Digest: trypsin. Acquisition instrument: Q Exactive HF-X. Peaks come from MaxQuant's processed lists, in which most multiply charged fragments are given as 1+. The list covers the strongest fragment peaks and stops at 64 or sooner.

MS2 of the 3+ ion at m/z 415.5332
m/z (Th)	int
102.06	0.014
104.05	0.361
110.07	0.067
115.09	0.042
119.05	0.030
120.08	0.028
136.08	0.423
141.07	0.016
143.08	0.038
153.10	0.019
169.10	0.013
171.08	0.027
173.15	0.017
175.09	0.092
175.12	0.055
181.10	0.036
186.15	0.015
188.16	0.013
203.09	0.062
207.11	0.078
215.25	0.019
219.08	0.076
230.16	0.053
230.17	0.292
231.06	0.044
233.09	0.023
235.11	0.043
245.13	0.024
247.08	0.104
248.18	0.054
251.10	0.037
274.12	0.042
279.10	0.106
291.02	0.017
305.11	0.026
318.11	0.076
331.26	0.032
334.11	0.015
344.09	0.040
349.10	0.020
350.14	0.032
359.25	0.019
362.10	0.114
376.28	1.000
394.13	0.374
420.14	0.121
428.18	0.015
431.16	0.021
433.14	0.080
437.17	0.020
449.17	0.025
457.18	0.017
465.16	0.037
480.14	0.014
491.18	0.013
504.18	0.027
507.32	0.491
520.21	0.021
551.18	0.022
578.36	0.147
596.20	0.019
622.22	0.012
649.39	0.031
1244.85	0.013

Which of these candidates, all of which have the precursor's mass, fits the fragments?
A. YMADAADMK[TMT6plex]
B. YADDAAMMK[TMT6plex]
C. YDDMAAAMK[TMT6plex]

Choose C, YDDMAAAMK[TMT6plex]. Match counts for b and y ions: 2 for A, 5 for B and 7 for C.

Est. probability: 0.99
Peak identities:
m/z 376.28: y1
m/z 507.32: y2
m/z 578.36: y3
m/z 649.39: y4
m/z 279.10: b2
m/z 394.13: b3
m/z 596.20: b5
m/z 359.25: y1-NH3
m/z 251.10: a2
m/z 115.09: int AA-CO
m/z 143.08: int AA
m/z 175.09: int MA-CO
m/z 203.09: int MA
m/z 219.08: int DM-CO
m/z 231.06: int DD
m/z 247.08: int DM
m/z 274.12: int MAA
m/z 318.11: int DMA
m/z 362.10: int DDM
m/z 433.14: int DDMA
m/z 104.05: M immonium
m/z 136.08: Y immonium
m/z 230.17: intact tag